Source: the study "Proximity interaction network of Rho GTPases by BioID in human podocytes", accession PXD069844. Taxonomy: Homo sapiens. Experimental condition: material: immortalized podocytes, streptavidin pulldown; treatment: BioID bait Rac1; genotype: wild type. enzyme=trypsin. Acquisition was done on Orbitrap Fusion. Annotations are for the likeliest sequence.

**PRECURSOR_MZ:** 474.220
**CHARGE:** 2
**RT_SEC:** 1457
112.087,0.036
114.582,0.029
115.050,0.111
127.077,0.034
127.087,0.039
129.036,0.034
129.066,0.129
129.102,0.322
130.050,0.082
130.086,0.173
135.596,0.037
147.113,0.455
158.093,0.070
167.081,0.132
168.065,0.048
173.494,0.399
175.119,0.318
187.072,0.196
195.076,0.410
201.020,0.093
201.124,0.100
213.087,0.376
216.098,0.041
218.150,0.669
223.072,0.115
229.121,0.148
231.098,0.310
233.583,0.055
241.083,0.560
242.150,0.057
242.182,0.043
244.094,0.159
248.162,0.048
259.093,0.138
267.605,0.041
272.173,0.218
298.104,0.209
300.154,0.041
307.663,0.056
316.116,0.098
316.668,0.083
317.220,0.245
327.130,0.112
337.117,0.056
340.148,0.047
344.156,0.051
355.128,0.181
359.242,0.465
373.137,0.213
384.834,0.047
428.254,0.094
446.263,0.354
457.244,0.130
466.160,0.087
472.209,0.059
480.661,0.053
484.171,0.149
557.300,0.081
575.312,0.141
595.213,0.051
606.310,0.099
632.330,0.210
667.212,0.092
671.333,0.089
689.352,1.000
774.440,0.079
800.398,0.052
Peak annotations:
115.050  GG internal
129.102  y1-H2O
130.086  y1-NH3
147.113  y1
187.072  EG internal
201.124  y2-NH3
218.150  y2
229.121  EV internal
231.098  a2
241.083  b2-H2O
244.094  EGG internal
259.093  b2
298.104  b3-H2O
307.663  y6-H2O^2
316.116  b3
316.668  y6^2
317.220  y3
355.128  b4-H2O
373.137  b4
428.254  y4-H2O
446.263  y4
484.171  b5-H2O
557.300  y5-H2O
575.312  y5
632.330  y6
671.333  y7-H2O
689.352  y7
What it could be:
1) EEGGEEVAK (0.99)
Molecular formula: C38H62N10O18 | Calculated monoisotopic mass: 946.4244 Da | Share of listed intensity explained: 60% | Bond coverage: 7 of 8 | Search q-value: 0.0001 | Protein match: Band 4.1-like protein 3 (EPB41L3, Q9Y2J2) | Position in protein: 903-911 | Taxon: Homo sapiens | Order taken from the database: none